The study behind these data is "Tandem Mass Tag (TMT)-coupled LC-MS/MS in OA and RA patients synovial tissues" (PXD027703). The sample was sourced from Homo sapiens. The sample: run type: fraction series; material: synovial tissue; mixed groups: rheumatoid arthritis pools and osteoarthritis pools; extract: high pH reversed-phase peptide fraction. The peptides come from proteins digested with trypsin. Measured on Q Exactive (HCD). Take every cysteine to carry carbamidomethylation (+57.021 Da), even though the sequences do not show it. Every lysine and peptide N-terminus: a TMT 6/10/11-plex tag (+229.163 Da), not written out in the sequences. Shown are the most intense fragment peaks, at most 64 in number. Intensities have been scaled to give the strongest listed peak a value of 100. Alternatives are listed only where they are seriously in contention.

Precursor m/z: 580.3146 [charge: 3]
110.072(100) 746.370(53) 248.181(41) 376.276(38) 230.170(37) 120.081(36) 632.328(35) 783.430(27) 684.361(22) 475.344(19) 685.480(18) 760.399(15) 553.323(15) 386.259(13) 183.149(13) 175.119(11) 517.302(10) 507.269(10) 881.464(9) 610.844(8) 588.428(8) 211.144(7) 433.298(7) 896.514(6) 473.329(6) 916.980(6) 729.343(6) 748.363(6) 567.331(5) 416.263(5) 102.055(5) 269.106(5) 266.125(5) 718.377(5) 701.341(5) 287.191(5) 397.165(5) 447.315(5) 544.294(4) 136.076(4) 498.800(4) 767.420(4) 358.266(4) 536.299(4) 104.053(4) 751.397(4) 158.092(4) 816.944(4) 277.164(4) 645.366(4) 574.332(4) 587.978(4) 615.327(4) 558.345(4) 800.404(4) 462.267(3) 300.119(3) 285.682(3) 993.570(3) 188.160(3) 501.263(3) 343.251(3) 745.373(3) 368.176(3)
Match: GVMDNPLVMHQLR (prob. 99%)
PTMs: only the fixed ones | Chemical formula: C72[13C]4H128N21[15N]O20S2 | Theoretical neutral mass: 1737.9221 Da | Precursor mass error: -0.1 ppm | Explained intensity: 57% | Bonds covered: 11 of 12 | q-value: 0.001 | Precursor neutral mass: 1737.922 Da | Specificity: one end was not made by the enzyme
Labelled peaks:
| m/z | ion |
|---|---|
| 110.072 | H immonium |
| 746.370 | b5 |
| 230.170 | intact tag |
| 632.328 | b4 |
| 783.430 | y6 |
| 684.361 | y5 |
| 553.323 | y4 |
| 386.259 | b2 |
| 183.149 | int PL-CO |
| 175.119 | y1 |
| 517.302 | b3 |
| 211.144 | int PL |
| 896.514 | y7 |
| 729.343 | b5-NH3 |
| 416.263 | y3 |
| 269.106 | int MH |
| 266.125 | int HQ |
| 718.377 | a5 |
| 287.191 | b1 |
| 397.165 | int MHQ |
| 358.266 | a2 |
| 536.299 | y4-NH3 |
| 104.053 | M immonium |
| 158.092 | y1-NH3 |
| 277.164 | y4++ |
| 993.570 | y8 |
| 368.176 | int VMH |